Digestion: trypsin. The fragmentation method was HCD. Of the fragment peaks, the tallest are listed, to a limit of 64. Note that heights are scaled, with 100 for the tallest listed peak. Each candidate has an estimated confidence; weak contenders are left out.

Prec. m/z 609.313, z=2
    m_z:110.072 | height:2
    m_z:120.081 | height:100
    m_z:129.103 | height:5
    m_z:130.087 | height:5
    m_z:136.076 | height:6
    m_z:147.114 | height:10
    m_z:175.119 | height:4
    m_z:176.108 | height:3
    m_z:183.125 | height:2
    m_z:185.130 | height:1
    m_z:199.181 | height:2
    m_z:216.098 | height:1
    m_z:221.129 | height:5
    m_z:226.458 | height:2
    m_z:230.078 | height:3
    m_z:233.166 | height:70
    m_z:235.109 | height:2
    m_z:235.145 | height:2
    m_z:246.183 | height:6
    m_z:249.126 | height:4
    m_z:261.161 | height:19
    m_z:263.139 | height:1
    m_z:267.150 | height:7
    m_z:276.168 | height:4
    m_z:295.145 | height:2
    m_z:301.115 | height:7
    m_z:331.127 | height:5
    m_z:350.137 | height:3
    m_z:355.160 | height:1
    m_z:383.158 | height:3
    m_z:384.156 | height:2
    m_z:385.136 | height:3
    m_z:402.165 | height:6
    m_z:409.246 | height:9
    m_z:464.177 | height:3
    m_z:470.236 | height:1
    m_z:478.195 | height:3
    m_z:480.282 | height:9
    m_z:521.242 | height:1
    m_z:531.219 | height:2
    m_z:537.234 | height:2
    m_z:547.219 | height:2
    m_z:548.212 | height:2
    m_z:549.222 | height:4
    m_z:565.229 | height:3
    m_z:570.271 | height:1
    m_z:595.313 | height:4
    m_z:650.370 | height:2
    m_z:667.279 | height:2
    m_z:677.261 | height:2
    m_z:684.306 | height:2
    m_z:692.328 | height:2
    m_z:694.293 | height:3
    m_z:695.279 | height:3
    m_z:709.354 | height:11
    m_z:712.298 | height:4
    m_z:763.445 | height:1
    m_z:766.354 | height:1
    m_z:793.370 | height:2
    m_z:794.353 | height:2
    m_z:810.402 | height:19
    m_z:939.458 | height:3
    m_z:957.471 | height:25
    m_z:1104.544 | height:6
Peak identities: 120.08 = imm. F, 129.10 = y1-H2O, 130.09 = y1-NH3, 136.08 = imm. Y, 147.11 = y1, 216.10 = int TN, 221.13 = int FT-CO, 230.08 = int ND, 233.17 = a2, 235.11 = int AY, 235.15 = int YV-CO, 246.18 = y2, 249.13 = int FT, 261.16 = b2, 263.14 = int YV, 267.15 = int FF-CO, 295.15 = int FF, 301.12 = int NDA, 331.13 = int TND, 350.14 = int DAY, 402.17 = int TNDA, 409.25 = y3, 464.18 = int NDAY, 470.24 = y8-H2O++, 478.20 = int FTND, 480.28 = y4, 595.31 = y5, 692.33 = y6-NH3, 709.35 = y6, 793.37 = y7-NH3, 810.40 = y7, 939.46 = y8-H2O, 957.47 = y8, 1104.54 = y9
Candidates:
#1 LFFTNDAYVK [firm, 99%]
Theoretical neutral mass: 1216.6128 Da
Matched intensity: 85%
Bond coverage: 9 of 9
Neutral mass: 1216.611 Da
Order not shown by the fragments: none